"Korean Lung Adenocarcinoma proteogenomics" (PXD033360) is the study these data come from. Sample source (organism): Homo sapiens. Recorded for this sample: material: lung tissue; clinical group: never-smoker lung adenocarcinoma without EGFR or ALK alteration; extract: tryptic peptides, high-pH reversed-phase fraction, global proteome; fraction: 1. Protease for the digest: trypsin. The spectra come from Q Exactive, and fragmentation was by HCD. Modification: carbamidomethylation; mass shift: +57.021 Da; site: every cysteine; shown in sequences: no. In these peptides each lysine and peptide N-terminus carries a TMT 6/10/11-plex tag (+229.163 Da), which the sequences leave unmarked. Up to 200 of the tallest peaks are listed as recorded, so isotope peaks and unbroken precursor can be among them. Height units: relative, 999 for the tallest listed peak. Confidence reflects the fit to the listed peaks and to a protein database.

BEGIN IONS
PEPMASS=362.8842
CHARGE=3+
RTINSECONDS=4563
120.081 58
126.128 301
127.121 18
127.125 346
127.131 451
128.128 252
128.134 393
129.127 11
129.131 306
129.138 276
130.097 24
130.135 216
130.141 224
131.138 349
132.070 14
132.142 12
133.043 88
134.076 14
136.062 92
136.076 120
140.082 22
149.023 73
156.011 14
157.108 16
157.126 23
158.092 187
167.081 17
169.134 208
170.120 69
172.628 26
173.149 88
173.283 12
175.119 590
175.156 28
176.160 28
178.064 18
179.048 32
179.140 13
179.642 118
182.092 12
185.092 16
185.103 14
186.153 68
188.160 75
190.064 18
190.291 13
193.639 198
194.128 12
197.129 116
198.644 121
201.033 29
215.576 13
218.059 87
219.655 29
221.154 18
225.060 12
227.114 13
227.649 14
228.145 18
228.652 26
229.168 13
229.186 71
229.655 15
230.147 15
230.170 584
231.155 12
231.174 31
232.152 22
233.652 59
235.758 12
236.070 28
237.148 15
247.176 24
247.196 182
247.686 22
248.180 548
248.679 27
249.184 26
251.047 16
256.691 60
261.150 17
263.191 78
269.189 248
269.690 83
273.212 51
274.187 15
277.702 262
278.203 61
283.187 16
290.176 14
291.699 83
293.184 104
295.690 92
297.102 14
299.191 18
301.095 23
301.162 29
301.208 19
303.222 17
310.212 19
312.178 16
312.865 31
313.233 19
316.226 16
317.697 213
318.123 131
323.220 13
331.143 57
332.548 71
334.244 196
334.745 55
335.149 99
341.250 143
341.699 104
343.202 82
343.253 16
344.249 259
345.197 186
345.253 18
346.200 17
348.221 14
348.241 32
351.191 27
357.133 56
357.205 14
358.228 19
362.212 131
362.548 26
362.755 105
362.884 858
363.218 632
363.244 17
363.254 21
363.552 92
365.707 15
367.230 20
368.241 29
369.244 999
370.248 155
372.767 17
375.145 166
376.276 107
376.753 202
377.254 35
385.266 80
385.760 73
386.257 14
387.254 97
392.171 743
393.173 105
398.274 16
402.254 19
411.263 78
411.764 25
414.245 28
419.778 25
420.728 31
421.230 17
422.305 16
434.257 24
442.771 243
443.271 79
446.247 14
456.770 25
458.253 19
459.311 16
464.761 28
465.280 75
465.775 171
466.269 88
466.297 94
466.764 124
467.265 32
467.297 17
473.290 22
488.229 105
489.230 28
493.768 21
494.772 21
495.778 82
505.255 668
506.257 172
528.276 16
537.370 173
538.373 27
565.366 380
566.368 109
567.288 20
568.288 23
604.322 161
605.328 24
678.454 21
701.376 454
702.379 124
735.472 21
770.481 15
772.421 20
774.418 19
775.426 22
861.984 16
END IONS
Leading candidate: RPVLGCR - 99%
Calculated mass: 1085.6331 Da
Mass error: -2.1 ppm
Explained intensity: 54%
Protein match: Dynein axonemal assembly factor 5 (DNAAF5, Q86Y56)
Measured neutral mass: 1085.631 Da
Residues whose order the peaks leave open: none
Ion assignments:
mz,ion
362.88,prec^3
392.17,y3
505.26,y4
363.22,prec^3 iso1
175.12,y1
230.17,whole tag
701.38,y6
127.13,reporter
128.13,reporter
565.37,b3-17
131.14,reporter
127.13,reporter
129.13,reporter
126.13,reporter
129.14,reporter
128.13,reporter
130.14,reporter
130.14,reporter
376.75,b5^2
193.64,b1^2
158.09,y1-17
506.26,y4 iso1
375.15,y3-17
604.32,y5
318.12,y2-17
702.38,y6 iso1
566.37,b3-17 iso1
393.17,y3 iso1
488.23,y4-17
335.15,y2
466.30,b2-17
363.55,prec^3 iso2
133.04,imm. C(cam)
291.70,b3^2
233.65,b2-17^2
331.14,int(LGC)
377.25,b5^2 iso1
348.24,b4^2
231.17,whole tag iso1
368.24,b5-17^2
489.23,y4-17 iso1
351.19,y6^2
456.77,b6^2
605.33,y5 iso1
735.47,b5-17
678.45,b4-17
310.21,int(PVL)
127.12,reporter
467.30,b2-17 iso1
157.11,y1-18
283.19,b3-17^2
357.21,prec-17^3
132.14,reporter iso1
129.13,reporter